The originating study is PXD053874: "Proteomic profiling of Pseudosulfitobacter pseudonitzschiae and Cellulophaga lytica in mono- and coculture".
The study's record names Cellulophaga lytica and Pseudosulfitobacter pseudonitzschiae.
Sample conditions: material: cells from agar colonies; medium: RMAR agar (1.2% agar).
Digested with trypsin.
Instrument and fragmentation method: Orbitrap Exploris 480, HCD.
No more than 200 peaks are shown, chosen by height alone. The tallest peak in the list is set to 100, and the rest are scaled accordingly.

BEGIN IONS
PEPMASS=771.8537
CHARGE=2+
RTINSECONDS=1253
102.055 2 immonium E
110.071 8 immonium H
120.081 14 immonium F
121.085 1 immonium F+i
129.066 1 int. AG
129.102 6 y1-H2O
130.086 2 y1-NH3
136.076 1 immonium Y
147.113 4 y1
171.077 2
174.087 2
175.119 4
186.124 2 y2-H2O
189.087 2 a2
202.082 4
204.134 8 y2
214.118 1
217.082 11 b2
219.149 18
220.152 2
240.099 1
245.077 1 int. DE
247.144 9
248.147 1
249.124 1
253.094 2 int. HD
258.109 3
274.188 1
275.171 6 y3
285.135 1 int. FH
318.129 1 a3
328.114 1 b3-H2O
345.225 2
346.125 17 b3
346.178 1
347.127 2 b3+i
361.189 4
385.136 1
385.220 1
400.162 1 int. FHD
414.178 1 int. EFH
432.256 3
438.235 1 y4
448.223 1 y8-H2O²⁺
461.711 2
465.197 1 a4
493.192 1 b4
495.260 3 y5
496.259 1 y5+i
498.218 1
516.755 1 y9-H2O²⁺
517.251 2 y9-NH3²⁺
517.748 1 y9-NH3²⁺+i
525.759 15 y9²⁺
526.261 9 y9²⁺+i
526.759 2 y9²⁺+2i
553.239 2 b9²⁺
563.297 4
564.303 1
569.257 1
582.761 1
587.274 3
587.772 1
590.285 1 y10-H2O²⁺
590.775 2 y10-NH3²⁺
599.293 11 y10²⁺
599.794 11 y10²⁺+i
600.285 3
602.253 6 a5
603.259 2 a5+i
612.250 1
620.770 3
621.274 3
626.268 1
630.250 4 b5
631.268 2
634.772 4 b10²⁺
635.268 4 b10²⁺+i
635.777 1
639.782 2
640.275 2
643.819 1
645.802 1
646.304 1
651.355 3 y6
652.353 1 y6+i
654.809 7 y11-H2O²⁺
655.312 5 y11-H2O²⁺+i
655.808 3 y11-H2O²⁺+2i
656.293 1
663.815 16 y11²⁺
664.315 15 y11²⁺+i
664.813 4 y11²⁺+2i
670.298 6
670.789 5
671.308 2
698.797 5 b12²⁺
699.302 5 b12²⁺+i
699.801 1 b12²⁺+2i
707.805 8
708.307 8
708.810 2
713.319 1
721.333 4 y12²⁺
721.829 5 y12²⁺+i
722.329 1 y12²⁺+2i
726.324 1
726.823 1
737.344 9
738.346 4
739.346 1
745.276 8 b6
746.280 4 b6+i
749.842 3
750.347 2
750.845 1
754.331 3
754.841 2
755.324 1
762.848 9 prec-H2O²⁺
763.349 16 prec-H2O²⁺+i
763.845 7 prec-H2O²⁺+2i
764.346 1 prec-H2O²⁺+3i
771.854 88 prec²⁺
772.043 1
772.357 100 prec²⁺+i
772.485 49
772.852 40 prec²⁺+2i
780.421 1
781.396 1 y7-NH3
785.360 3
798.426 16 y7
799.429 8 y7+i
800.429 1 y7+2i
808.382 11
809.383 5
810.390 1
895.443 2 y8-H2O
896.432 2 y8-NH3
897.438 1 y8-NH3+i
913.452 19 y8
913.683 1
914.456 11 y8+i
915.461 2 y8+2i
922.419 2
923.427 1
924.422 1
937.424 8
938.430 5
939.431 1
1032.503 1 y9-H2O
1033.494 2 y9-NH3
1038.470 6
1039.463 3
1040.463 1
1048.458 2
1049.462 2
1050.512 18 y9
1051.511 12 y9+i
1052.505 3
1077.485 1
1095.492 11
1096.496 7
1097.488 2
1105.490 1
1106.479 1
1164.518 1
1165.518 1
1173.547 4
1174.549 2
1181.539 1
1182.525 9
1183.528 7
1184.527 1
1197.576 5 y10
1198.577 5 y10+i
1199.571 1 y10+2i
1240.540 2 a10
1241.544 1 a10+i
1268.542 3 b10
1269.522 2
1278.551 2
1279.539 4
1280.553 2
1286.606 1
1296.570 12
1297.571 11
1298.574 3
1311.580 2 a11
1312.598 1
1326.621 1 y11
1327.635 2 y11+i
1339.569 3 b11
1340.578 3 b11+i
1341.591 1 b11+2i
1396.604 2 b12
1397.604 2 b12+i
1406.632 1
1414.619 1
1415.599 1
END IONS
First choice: TDEFHDFRGYAGK
Reliability: 0.99
Modifications: none
Formula: C69H95N19O22
Calculated monoisotopic mass: 1541.6899 Da
Error: +1.9 ppm
Share of listed intensity explained: 65%
Cleavages seen: 12 of 12
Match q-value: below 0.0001
Organism: Cellulophaga lytica
Precursor neutral mass: 1541.693 Da